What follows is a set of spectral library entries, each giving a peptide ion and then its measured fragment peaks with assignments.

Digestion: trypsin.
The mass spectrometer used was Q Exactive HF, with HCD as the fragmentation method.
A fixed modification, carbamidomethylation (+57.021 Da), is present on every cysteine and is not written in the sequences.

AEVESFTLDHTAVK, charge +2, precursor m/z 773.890
129.103:9.9% (y1-H2O+)
130.086:7.1% (y1-NH3+)
136.075:6.2%
147.113:23.1% (y1+)
155.082:7.1%
173.092:25.7% (a2+)
186.124:24.3%
201.087:100.0% (b2+)
208.793:9.3%
208.816:46.4%
214.119:9.7%
229.118:24.2% (int EV)
230.114:17.0%
235.108:5.7% (int SF)
246.182:8.2% (y2+)
300.157:32.3% (b3+)
302.092:24.3%
317.220:7.5% (y3+)
318.110:6.9%
413.203:20.5%
418.268:9.9% (y4+)
429.195:9.1% (b4+)
497.753:5.6%
516.241:6.1%
555.326:9.9% (y5+)
559.794:5.8% (y10++)
560.297:6.8% (y10++ 13C)
624.317:8.5% (y11++)
664.848:5.4% (y12-H2O++)
670.352:7.7% (y6+)
673.852:22.1% (y12++)
783.435:9.1% (y7+)
884.488:35.9% (y8+)
934.524:6.1%
935.550:6.4%
1031.557:23.6% (y9+)
1118.587:46.8% (y10+)
1229.593:7.8%
1247.623:33.5% (y11+)
1346.690:5.5% (y12+)
Reliability: 99%